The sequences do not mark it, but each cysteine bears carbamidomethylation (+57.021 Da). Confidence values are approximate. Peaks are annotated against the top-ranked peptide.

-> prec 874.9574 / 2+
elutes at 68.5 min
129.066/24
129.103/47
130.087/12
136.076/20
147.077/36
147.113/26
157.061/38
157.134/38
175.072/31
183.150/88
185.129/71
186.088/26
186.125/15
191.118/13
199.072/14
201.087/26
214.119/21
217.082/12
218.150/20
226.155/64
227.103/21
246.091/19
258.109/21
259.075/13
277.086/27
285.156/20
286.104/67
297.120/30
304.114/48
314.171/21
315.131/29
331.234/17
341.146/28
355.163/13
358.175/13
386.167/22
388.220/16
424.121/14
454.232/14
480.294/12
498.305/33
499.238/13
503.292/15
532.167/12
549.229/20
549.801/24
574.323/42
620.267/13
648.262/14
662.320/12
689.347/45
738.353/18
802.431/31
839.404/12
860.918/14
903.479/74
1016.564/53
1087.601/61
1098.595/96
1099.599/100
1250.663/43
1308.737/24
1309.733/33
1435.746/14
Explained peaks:
147.113 → y1 +K
218.150 → y2 +A
331.234 → y3 +I
574.323 → y6 +AGD
689.347 → y7 +D
802.431 → y8 +I
903.479 → y9 +T
1016.564 → y10 +L
1087.601 → y11 +A
1250.663 → y12 +Y
1435.746 → y14 +GQ
185.129 → b2 +IA
314.171 → b3 +E
662.320 → b6 +GQY
129.103 → y1-H2O
130.087 → y1-NH3
157.134 → a2
258.109 → internal-AEG
297.120 → internal-EGQ-H2O
315.131 → internal-EGQ
386.167 → internal-AEGQ
136.076 → imm Y
Hits:
* IAEGQYALTIDAGDIAK	almost certain
PTMs: none; Monoisotopic mass: 1747.8992 Da; Explained intensity: 39%; Cleavages seen: 12 of 16; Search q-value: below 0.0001
Probable co-eluting peptide: SSEMNVAFPKPDSDEQM(ox)EM(ox)PIPEQFVHTIK, 4+, precursor 874.15. Ions: b2 175.072, b3 304.114, y4 498.305, b6 648.262, y9 1098.595, y11 1308.737

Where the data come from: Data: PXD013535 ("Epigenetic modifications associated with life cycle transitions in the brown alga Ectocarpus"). Organism: Ectocarpus siliculosus. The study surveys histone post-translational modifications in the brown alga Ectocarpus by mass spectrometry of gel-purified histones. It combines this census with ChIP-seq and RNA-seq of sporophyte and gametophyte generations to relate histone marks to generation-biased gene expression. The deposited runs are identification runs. Recorded for this sample: strain: Ec32; material: histones from isolated nuclei; extract: acid-extracted histones, SDS-PAGE gel band, protease digest. Digest: trypsin. Mass spectrometer: Q Exactive HF-X. Fragmentation method: HCD.